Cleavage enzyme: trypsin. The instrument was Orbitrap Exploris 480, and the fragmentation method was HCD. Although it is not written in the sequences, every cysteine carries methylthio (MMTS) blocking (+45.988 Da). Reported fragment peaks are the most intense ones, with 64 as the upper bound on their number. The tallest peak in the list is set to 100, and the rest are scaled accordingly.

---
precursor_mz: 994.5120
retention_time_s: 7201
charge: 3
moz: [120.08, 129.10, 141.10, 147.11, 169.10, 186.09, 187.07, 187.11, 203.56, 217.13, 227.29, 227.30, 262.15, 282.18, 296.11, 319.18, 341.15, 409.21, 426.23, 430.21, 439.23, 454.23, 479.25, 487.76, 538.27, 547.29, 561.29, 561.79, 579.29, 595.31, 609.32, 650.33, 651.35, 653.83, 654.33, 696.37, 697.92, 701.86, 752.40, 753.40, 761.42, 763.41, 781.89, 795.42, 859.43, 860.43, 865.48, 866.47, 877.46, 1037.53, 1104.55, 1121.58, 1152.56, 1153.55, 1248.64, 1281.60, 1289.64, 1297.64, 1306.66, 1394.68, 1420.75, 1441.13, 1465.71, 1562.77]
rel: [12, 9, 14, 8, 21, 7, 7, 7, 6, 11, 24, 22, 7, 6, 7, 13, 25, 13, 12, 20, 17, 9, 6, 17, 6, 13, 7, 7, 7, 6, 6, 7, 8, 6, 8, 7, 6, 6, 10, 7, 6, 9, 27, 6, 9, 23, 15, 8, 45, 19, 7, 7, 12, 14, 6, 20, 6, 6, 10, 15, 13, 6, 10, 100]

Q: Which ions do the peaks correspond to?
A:
262.15	y2 +SR
538.27	y4 +FE
651.35	y5 +L
752.40	y6 +T
865.48	y7 +L
1037.53	y9 +GD
1152.56	y10 +D
1281.60	y11 +E
1394.68	y12 +L
1465.71	y13 +A
1562.77	y14 +P
781.89	y14^2
579.29	b5
650.33	b6 +A
763.41	b7 +L
877.46	b8 +N
439.23	b8^2
487.76	b9^2 +P
1121.58	b10 +F
561.29	b10^2
1306.66	b12 +GQ
653.83	b12^2
860.43	b8-17
479.25	b9-17^2
1104.55	b10-17
1289.64	b12-17
701.86	b13-17^2
141.10	int(PA-28)
169.10	int(PA)
186.09	int(GQ)
282.18	int(IPA)
430.21	int(PFGQ)
120.08	imm(F)
561.79	b10^2+i
1153.55	y10+i

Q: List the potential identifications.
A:
#1 QEAHLALNPFGQIPALEDGDLTLFESR | highly likely

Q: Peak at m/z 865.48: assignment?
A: For m/z 865.48, the assignment is y7: the last 7 residues (LTLFESR), charge 1+.